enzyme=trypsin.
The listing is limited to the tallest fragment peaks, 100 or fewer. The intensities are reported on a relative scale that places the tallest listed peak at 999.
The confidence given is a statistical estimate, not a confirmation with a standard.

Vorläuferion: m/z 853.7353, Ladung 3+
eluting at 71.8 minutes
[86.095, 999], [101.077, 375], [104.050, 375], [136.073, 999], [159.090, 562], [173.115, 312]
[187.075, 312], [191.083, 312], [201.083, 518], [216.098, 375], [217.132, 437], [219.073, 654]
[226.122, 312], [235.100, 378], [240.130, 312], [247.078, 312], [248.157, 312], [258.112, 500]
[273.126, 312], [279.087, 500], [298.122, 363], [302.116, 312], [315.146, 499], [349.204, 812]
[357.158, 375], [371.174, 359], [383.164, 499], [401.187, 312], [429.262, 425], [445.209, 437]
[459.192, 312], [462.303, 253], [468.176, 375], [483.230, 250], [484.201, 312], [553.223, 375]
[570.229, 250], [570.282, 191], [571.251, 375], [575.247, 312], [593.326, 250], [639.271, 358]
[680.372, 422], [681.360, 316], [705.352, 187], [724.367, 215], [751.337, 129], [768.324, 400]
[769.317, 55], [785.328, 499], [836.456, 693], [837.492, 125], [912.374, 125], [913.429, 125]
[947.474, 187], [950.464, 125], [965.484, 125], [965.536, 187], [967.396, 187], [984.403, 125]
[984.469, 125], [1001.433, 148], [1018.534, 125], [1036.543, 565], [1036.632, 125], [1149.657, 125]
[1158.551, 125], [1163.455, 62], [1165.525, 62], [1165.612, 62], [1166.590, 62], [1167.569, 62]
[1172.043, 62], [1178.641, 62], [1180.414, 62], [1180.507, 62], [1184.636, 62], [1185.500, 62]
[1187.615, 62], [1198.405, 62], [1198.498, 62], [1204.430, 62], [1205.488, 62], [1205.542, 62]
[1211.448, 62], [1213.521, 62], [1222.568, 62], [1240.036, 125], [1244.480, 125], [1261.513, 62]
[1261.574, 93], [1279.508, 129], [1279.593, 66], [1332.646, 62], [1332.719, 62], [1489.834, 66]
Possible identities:
1. NTQTGNWQAYDMIAEGVSMITTK (prob. 0.99)
PTMs: none | Precursor error: +2.3 ppm | Matched intensity: 38% | Precursor neutral mass: 2558.184 Da | Residues whose order the peaks leave open: N1-T2, Q3-T4, G5-A9, Y10-D11, G16-V17, T22-K23
Fragment annotation: {"86.095": "Imm-L/I", "136.073": "Imm-Y", "349.204": "y3", "836.456": "y8", "1036.543": "y10", "159.090": "Imm-W", "258.112": "int(AEG)", "785.328": "b7-NH3", "445.209": "b4", "680.372": "y6", "216.098": "b2", "248.157": "y2", "459.192": "int(TGNW)", "484.201": "b5-H2O", "462.303": "y4", "593.326": "y5", "947.474": "y9-H2O", "1001.433": "b9", "1279.508": "b11", "912.374": "b8-H2O", "965.484": "y9", "984.403": "b9-NH3", "1018.534": "y10-H2O", "1149.657": "y11", "1261.513": "b11-H2O"}